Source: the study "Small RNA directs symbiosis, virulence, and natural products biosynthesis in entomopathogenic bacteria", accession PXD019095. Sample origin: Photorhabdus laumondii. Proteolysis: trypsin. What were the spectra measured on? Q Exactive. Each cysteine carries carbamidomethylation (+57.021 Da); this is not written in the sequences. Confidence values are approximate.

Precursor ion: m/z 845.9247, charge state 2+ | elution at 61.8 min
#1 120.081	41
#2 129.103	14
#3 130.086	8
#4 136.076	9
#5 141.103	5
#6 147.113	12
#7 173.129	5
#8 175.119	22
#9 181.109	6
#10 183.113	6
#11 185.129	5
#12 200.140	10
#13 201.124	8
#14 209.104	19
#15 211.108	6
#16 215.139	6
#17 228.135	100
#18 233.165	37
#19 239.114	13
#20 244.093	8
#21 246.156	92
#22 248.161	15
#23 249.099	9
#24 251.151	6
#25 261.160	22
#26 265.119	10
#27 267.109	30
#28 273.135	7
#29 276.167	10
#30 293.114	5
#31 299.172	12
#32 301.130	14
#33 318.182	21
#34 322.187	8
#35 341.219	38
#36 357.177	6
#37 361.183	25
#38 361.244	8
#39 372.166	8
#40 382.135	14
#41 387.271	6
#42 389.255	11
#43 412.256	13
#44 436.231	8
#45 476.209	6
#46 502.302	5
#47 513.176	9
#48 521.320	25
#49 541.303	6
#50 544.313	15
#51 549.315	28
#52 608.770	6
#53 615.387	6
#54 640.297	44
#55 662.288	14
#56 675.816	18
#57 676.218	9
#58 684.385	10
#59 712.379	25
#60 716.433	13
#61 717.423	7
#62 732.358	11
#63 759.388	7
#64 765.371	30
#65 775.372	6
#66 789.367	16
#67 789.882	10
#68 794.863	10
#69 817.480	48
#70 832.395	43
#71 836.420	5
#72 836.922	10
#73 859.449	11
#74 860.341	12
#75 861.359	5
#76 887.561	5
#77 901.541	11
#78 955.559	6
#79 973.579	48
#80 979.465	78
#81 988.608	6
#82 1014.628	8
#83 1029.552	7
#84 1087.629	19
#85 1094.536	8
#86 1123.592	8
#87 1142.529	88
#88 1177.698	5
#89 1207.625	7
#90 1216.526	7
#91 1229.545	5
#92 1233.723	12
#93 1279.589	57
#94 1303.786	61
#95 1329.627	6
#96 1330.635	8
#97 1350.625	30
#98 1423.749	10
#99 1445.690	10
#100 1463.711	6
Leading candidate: INIAHYFGLWDDAR (0.99)
Molecular formula: C79H111N21O21; Theoretical neutral mass: 1689.8263 Da; Explained intensity: 57%; Bonds covered: 12 of 13; Taxon: Photorhabdus laumondii; Stretches of unproven order: I1-N2
Annotation:
120.081: F immonium
136.076: Y immonium
175.119: y1+
181.109: AH-CO internal
185.129: IA internal
200.140: a2+
209.104: AH internal
211.108: b2-NH3+
228.135: b2+
246.156: y2+
273.135: HY-CO internal
299.172: NIA internal
301.130: HY internal
318.182: FGL internal
322.187: IAH internal
341.219: b3+
361.183: y3+
372.166: AHY internal
412.256: b4+
436.231: NIAH internal
476.209: y4+
521.320: a5+
549.315: b5+
640.297: y10++
662.288: y5+
675.816: y11++
684.385: a6+
712.379: b6+
732.358: y12++
775.372: y6+
832.395: y7+
836.922: precursor-H2O++
859.449: b7+
979.465: y8+
1029.552: b9+
1142.529: y9+
1279.589: y10+
1350.625: y11+
1445.690: b12+
1463.711: y12+
Another precursor seems to contribute: HEDMYIAINELLTK/2 at m/z 845.43, with y1+ 147.113, y2+ 248.161, b2+ 267.109, y3+ 361.244, b3+ 382.135, b4+ 513.176, y6+ 717.423, y8+ 901.541, y9+ 1014.628, y10+ 1177.698, b10+ 1216.526, b11+ 1329.627, y12+ 1423.749